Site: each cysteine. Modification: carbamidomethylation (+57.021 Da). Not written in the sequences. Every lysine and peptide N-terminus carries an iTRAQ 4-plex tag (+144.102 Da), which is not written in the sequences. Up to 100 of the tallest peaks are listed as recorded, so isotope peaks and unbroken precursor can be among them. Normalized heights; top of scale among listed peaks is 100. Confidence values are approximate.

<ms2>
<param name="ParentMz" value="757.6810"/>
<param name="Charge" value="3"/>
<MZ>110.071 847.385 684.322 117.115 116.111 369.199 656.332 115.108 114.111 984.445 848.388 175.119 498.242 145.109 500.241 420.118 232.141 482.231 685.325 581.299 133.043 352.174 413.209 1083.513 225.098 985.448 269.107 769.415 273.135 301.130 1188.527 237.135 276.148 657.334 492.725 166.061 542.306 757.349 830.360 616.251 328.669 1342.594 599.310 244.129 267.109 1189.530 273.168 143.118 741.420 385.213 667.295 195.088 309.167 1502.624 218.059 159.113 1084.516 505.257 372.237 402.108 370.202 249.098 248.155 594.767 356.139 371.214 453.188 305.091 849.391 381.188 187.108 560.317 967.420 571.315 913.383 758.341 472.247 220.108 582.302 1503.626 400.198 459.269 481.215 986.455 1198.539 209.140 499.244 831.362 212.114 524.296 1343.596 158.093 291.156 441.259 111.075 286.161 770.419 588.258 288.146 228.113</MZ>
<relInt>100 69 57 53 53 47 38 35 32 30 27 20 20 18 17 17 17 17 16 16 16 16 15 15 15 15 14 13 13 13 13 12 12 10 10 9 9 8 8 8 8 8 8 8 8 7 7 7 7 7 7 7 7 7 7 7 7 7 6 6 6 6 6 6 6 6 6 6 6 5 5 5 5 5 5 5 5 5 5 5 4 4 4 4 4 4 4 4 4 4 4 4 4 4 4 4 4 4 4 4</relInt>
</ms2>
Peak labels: 110.07 imm. H | 111.08 imm. H isotope | 114.11 reporter | 115.11 reporter | 116.11 reporter | 117.12 reporter | 133.04 imm. C(cam) | 145.11 cleaved tag | 158.09 y1-NH3+ | 159.11 internal SV-CO | 175.12 y1+ | 187.11 internal SV | 195.09 internal HG | 209.14 internal VH-CO | 218.06 internal CG | 225.10 internal HS | 232.14 y2+ | 237.14 internal VH | 244.13 internal SVG | 248.16 a1+ | 249.10 internal EH-H2O | 267.11 internal EH | 273.14 internal HY-CO | 276.15 b1+ | 291.16 b4-H2O++ | 301.13 internal HY | 305.09 internal CGS | 328.67 b5++ | 352.17 y3-NH3+ | 369.20 y3+ | 370.20 y3+ isotope | 381.19 internal HSVG | 385.21 b6++ | 400.20 internal VHY | 413.21 b2+ | 420.12 internal CGSD | 453.19 internal WEH | 472.25 a3+ | 481.22 y4-NH3+ | 482.23 b3-H2O+ | 492.73 y7++ | 498.24 y4+ | 499.24 y4+ isotope | 500.24 b3+ | 571.32 a4+ | 581.30 b4-H2O+ | 582.30 b4-H2O+ isotope | 594.77 b10++ | 599.31 b4+ | 616.25 internal HYWE | 656.33 b5+ | 657.33 b5+ isotope | 667.30 y5-NH3+ | 684.32 y5+ | 685.33 y5+ isotope | 741.42 a6+ | 769.42 b6+ | 770.42 b6+ isotope | 830.36 y6-NH3+ | 831.36 y6-NH3+ isotope | 847.39 y6+ | 848.39 y6+ isotope | 849.39 y6+ 2nd isotope | 967.42 y7-NH3+ | 984.45 y7+ | 985.45 y7+ isotope | 986.46 y7+ 2nd isotope | 1083.51 y8+ | 1084.52 y8+ isotope | 1188.53 b10+ | 1189.53 b10+ isotope | 1198.54 y9+ | 1342.59 y11+ | 1343.60 y11+ isotope | 1502.62 y12+ | 1503.63 y12+ isotope
Putative peptide: MHSVGICGSDVHYWEHGR - confident
PTMs: only the fixed ones
Molecular formula: C95[13C]3H143N30[15N]O28S2
Share of listed intensity explained: 89%
Cleavages seen: 16 of 17
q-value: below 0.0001
Measured neutral mass: 2270.021 Da

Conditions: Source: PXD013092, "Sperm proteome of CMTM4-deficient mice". The sample analysed here came from Mus musculus. Sample details: material: sperm; itraq mix: Cmtm4 knockout and wild type. The protein sample was treated with trypsin for digestion. The spectra were recorded on Q Exactive.